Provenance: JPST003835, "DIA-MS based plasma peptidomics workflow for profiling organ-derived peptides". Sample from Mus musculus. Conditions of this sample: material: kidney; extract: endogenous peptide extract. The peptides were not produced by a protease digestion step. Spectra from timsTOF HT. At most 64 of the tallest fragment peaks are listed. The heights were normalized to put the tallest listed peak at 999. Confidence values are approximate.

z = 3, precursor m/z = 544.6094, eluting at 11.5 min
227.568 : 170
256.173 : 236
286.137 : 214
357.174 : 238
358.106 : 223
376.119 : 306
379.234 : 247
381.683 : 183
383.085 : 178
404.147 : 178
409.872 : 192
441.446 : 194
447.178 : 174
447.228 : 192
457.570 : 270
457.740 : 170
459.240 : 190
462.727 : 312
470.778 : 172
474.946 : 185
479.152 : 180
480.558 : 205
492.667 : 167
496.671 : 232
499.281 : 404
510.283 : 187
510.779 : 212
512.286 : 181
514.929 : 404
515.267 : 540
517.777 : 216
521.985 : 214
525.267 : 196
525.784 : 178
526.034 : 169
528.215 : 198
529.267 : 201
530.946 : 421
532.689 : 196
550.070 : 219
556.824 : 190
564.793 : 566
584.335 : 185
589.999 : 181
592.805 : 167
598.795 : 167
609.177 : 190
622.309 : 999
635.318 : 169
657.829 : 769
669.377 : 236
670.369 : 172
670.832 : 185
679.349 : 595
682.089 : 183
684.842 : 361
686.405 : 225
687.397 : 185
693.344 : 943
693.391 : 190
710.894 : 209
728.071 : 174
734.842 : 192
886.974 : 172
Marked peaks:
- 256.173: b_2
- 358.106: int(EMD-H2O)
- 376.119: int(EMD)
- 499.281: b_9^2
- 564.793: b_10^2
- 622.309: b_11^2
- 657.829: b_12^2
- 669.377: b_6
- 684.842: b_13-NH3^2
- 693.344: b_13^2
Peptide candidates:
#1 RVPQSTKAEMDAAVE: 98%
Mods: none | Elemental formula: C67H114N20O25S | Bond coverage: 7 of 14 | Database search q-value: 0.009 | Taxon: Mus musculus | Precursor neutral mass: 1630.806 Da | Residues the ladder does not order: R1-V2, P3-T6, K7-E9, V14-E15